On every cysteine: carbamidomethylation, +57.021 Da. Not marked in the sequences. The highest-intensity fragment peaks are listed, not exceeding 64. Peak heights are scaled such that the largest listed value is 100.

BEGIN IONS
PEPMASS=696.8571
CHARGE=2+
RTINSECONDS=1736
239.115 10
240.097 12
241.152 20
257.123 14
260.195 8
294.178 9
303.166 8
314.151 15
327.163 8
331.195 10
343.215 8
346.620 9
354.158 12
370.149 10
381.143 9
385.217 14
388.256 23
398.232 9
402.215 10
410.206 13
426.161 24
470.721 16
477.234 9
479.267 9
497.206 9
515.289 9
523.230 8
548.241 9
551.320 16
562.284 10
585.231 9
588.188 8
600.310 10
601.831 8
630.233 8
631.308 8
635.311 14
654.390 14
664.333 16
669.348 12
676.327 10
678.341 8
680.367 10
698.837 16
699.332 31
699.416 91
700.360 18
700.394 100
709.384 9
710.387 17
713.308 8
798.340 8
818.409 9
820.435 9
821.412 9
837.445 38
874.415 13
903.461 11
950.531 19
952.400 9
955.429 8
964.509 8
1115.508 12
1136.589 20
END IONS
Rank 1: QQGEIQSAYQIK
ID confidence: 99%
PTMs: none
Matched intensity: 24%
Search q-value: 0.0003
Neutral mass: 1391.700 Da
Residues whose order the peaks leave open: S7-A8, I11-K12
Fragment annotation:
mz,ion
260.20,y2
388.26,y3
551.32,y4
709.38,y6
837.45,y7
950.53,y8
1136.59,y10
257.12,b2
314.15,b3
820.44,y7-17
239.12,b2-18
240.10,b2-17
426.16,b4-17
1115.51,b10-18

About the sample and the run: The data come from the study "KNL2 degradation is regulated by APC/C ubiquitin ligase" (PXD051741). The sample is from Arabidopsis thaliana. Recorded for this sample: extract: IgG bead affinity purification, in-gel tryptic digest. For digestion, trypsin was used. Acquisition was done on maXis.